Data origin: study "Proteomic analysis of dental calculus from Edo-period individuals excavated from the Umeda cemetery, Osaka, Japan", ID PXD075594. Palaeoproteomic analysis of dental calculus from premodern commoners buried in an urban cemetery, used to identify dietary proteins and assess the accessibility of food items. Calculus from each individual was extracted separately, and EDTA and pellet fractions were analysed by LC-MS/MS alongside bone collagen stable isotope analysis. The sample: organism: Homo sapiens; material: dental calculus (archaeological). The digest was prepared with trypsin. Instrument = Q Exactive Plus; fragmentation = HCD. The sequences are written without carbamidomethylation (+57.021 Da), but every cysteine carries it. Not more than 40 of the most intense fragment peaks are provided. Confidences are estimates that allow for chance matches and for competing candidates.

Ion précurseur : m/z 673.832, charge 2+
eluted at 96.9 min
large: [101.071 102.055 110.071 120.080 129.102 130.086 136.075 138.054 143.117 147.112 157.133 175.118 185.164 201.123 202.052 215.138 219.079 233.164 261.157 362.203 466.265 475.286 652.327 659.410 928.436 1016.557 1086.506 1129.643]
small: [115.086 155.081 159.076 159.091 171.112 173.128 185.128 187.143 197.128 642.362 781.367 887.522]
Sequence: FISAFEADFATK (high, 99%)
PTMs: none
Chemical formula: C64H91N13O19
Calculated monoisotopic mass: 1345.6554 Da
Explained intensity: 49%
Bonds covered: 6 of 11
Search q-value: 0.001
Neutral mass: 1345.649 Da
Order not shown by the fragments: F1-I2, S3-A4, A7-D8, F9-T11
Annotation: 102.055: imm. E, 120.080: imm. F, 129.102: y1-H2O, 130.086: y1-NH3, 147.112: y1, 233.164: a2, 261.157: b2, 466.265: y4, 652.327: y6, 781.367: y7, 928.436: y8, 1086.506: y10
Probable co-eluting peptide: AM[Oxidation]LEDIAILTGGK, charge 2, m/z 674.36; its peaks: 219.079: b2, 362.203: y4, 475.286: y5, 659.410: y7, 1016.557: y10, 1129.643: y11